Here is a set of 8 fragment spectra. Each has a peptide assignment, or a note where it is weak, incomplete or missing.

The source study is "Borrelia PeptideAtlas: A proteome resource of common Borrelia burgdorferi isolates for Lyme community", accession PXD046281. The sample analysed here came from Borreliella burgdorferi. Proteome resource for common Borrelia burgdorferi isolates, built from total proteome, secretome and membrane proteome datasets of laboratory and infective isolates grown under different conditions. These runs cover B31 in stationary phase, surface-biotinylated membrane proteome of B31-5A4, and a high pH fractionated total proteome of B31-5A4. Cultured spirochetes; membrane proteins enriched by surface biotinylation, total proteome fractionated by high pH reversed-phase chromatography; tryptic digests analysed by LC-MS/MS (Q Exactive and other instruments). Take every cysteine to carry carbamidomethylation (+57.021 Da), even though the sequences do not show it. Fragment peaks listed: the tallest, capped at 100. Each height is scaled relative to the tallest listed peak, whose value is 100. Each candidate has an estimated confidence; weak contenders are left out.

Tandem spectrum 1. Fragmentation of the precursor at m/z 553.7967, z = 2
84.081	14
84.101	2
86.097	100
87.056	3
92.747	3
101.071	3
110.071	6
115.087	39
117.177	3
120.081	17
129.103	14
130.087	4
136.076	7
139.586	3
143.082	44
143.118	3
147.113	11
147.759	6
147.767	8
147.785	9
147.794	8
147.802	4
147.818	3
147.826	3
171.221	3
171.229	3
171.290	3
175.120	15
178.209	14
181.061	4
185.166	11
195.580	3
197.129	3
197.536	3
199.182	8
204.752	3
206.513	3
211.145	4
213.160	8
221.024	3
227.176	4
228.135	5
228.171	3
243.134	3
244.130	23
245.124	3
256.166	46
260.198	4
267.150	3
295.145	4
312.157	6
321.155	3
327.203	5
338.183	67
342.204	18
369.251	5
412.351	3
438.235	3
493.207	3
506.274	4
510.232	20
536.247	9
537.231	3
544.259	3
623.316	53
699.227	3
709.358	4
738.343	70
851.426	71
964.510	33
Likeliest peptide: (+42.01)-VILDIGDYR at M+1, good
Elemental formula: C50H80N12O16
Calculated monoisotopic mass: 1104.5815 Da
Marked peaks: 175.120 y1+, 338.183 y2+, 510.232 y4+, 623.316 y5+, 738.343 y6+, 851.426 y7+, 964.510 y8+, 321.155 y2-NH3+, 493.207 y4-NH3+, 227.176 a2+, 342.204 ILD internal, 86.097 immonium L/I, 136.076 immonium Y

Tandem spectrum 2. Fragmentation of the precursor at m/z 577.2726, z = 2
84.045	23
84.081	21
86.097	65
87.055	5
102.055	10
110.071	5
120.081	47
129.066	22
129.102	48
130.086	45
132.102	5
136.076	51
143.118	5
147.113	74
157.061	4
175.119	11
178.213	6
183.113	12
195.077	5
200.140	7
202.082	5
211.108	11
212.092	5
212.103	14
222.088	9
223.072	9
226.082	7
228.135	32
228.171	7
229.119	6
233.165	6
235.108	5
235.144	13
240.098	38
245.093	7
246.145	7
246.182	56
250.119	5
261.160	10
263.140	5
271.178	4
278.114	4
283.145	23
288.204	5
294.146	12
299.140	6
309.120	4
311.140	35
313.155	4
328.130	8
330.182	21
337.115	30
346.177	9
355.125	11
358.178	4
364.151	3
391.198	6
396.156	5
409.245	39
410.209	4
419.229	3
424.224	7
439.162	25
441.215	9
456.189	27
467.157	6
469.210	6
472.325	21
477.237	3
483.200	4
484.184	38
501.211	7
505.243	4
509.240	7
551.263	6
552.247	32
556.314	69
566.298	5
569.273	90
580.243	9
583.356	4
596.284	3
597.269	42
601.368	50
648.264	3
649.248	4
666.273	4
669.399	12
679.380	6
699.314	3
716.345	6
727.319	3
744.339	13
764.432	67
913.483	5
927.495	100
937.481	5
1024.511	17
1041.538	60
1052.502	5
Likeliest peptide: (+42.01)-T(+79.97)LFNFYVK, firm
Elemental formula: C54H77N10O16P
Calculated monoisotopic mass: 1152.5257 Da
Marked peaks: 147.113 y1+, 246.182 y2+, 409.245 y3+, 556.314 y4+, 337.115 b2+, 484.184 b3+, 129.102 y1-H2O+, 130.086 y1-NH3+, 228.171 y2-H2O+, 913.483 y7-NH3+, 309.120 a2+, 456.189 a3+, 410.209 FYV internal, 84.081 immonium K-NH3, 86.097 immonium L/I, 87.055 immonium N, 120.081 immonium F, 136.076 immonium Y

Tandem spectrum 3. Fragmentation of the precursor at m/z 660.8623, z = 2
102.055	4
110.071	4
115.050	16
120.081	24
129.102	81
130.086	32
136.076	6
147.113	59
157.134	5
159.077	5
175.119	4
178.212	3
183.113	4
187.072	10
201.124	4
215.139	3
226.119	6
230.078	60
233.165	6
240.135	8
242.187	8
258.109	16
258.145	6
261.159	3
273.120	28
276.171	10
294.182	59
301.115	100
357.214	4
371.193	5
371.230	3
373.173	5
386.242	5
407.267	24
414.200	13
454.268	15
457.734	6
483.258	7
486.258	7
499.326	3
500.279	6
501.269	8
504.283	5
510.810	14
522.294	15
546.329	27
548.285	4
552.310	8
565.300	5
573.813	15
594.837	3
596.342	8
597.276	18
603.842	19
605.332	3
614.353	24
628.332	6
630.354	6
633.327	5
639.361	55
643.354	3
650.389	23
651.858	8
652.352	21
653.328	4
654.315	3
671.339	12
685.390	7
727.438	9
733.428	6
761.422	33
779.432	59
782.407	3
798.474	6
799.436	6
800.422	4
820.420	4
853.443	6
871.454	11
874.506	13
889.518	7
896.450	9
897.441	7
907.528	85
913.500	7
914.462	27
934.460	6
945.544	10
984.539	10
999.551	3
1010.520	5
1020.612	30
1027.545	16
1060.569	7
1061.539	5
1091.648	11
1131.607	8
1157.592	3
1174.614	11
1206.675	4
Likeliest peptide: (+42.01)-ADALKEKDIFK at M+1, good
Elemental formula: C60H98N14O19
Calculated monoisotopic mass: 1318.7133 Da
Marked peaks: 147.113 y1+, 294.182 y2+, 407.267 y3+, 522.294 y4+, 650.389 y5+, 779.432 y6+, 907.528 y7+, 454.268 y7++, 1020.612 y8+, 510.810 y8++, 1091.648 y9+, 546.329 y9++, 1206.675 y10+, 603.842 y10++, 129.102 y1-H2O+, 130.086 y1-NH3+, 276.171 y2-H2O+, 504.283 y4-H2O+, 761.422 y6-H2O+, 889.518 y7-H2O+, 594.837 y10-H2O++, 651.858 p-NH3++, 159.077 DA-CO internal, 187.072 DA internal, 233.165 IF-CO internal, 240.135 KE-H2O internal, 242.187 LK internal, 258.145 KE internal, 261.159 IF internal, 357.214 KDI internal, 371.230 LKE internal, 373.173 EKD internal, 386.242 KEK internal, 486.258 EKDI internal, 499.326 LKEK internal, 501.269 KEKD internal, 102.055 immonium E, 120.081 immonium F, 652.352 p-NH3++ iso1

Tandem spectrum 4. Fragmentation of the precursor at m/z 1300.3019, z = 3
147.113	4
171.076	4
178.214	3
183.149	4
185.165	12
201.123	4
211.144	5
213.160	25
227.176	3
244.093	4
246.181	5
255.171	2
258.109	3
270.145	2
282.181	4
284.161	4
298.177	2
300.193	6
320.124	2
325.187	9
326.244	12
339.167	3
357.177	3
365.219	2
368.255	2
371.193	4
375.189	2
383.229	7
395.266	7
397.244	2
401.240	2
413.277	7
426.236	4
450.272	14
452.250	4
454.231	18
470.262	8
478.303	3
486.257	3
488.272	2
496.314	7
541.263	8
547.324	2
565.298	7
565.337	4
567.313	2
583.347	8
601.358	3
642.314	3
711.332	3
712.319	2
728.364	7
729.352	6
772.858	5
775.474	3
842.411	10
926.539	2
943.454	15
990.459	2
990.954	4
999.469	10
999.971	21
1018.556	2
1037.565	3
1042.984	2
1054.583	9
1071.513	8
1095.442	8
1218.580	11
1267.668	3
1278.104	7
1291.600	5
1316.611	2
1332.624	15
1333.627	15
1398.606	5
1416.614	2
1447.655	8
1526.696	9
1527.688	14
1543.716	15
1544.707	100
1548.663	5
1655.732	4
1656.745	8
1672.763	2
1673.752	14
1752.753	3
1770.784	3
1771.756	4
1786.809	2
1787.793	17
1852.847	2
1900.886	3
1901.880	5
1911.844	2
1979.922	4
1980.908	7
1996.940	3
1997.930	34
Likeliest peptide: unassigned

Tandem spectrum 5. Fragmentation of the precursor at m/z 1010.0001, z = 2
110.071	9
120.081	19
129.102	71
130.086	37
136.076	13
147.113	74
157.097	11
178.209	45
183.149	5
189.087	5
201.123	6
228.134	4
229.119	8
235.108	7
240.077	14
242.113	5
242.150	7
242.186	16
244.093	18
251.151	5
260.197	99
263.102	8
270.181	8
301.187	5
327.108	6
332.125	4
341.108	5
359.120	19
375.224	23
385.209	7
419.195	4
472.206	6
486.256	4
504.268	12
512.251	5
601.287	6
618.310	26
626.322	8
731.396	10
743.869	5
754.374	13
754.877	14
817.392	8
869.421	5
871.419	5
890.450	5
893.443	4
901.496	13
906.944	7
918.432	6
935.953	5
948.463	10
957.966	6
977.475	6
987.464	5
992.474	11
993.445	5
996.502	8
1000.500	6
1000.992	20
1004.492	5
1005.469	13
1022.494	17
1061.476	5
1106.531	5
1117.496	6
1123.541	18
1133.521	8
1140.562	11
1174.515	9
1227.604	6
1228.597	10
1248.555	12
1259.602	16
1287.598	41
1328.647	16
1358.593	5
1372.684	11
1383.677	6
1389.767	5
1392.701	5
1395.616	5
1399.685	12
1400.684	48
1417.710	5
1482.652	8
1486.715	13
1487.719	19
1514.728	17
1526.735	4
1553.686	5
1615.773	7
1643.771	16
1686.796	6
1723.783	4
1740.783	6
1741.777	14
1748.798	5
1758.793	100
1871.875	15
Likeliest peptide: no reliable match

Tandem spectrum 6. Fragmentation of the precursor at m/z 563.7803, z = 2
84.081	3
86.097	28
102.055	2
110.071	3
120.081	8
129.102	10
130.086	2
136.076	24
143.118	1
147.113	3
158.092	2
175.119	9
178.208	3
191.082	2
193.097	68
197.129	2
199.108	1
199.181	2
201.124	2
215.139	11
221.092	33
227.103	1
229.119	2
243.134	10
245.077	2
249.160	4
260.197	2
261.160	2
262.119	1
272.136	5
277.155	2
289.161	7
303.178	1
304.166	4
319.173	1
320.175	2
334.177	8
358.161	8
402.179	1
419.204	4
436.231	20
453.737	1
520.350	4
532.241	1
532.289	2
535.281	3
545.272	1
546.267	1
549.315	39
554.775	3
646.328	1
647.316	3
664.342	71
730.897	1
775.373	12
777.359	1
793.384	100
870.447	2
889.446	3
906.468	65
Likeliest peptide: FLDSN(+0.98)LNFR, good
Elemental formula: C51H75N13O16
Calculated monoisotopic mass: 1125.5455 Da
Marked peaks: 175.119 y1+, 436.231 y3+, 549.315 y4+, 664.342 y5+, 261.160 b2+, 158.092 y1-NH3+, 419.204 y3-NH3+, 532.289 y4-NH3+, 647.316 y5-NH3+, 554.775 p-H2O++, 86.097 immonium L/I, 120.081 immonium F

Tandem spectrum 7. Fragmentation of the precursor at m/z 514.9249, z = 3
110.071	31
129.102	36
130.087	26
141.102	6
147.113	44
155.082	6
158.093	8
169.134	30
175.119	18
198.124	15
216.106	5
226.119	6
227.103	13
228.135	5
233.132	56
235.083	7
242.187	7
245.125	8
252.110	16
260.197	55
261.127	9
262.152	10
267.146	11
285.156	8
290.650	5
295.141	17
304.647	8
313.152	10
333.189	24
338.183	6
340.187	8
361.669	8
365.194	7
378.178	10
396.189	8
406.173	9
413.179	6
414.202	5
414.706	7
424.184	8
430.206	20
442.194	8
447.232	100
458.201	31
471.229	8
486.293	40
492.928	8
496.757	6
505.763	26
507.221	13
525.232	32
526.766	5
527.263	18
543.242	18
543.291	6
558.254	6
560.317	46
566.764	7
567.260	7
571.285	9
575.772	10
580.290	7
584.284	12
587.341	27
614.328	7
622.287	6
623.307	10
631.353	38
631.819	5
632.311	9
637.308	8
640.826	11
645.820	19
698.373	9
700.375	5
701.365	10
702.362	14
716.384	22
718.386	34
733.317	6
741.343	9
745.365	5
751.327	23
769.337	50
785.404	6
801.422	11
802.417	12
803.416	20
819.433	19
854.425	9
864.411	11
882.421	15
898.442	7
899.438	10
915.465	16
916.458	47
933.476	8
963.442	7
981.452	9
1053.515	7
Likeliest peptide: MIIN(+0.98)HNTSAINASR, fair; MIINHNTSAINASR at M+1, speculative; MIINHN(+0.98)TSAINASR, speculative
Marked peaks for the first candidate: 175.119 y1+, 262.152 y2+, 333.189 y3+, 447.232 y4+, 560.317 y5+, 631.353 y6+, 718.386 y7+, 819.433 y8+, 933.476 y9+, 158.093 y1-NH3+, 430.206 y4-NH3+, 543.291 y5-NH3+, 614.328 y6-NH3+, 700.375 y7-H2O+, 701.365 y7-NH3+, 801.422 y8-H2O+, 915.465 y9-H2O+, 916.458 y9-NH3+, 1053.515 y10-NH3+, 526.766 y10-H2O++, 527.263 y10-NH3++, 584.284 y11-H2O++, 640.826 y12-H2O++, 632.311 b12-H2O++, 110.071 immonium H

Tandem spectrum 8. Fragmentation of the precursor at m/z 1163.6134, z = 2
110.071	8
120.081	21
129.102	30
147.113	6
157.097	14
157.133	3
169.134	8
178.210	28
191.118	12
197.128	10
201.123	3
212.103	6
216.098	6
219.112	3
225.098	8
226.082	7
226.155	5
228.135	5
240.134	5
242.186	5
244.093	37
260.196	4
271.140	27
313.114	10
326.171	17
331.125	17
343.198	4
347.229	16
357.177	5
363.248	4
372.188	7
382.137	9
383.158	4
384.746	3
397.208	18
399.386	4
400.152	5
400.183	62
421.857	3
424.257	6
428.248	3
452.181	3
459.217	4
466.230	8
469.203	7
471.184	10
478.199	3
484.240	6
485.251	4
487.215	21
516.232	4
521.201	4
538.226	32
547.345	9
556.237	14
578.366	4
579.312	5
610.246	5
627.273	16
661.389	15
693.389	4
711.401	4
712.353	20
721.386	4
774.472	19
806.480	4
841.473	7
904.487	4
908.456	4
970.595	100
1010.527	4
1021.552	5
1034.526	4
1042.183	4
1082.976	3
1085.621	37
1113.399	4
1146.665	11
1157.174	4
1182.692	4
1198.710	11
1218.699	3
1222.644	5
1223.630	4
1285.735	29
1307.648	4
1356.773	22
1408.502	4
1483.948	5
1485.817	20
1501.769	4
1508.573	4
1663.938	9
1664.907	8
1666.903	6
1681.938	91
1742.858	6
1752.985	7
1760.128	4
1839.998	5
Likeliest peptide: (+42.01)-IN(+0.98)ESSAPVEASIDPVLNSLSIK, good
Elemental formula: C101H168N24O38
Calculated monoisotopic mass: 2325.1951 Da
Marked peaks: 147.113 y1+, 260.196 y2+, 347.229 y3+, 547.345 y5+, 661.389 y6+, 774.472 y7+, 970.595 y9+, 1085.621 y10+, 1198.710 y11+, 1285.735 y12+, 1356.773 y13+, 1485.817 y14+, 1681.938 y16+, 841.473 y16++, 1752.985 y17+, 1839.998 y18+, 129.102 y1-H2O+, 242.186 y2-H2O+, 1663.938 y16-H2O+, 1664.907 y16-NH3+, 169.134 PV-CO internal, 197.128 PV internal, 201.123 SI internal, 228.135 LN internal, 326.171 PVE internal, 397.208 APVE internal, 424.257 PVLN internal, 428.248 LNSL internal, 484.240 PVEAS internal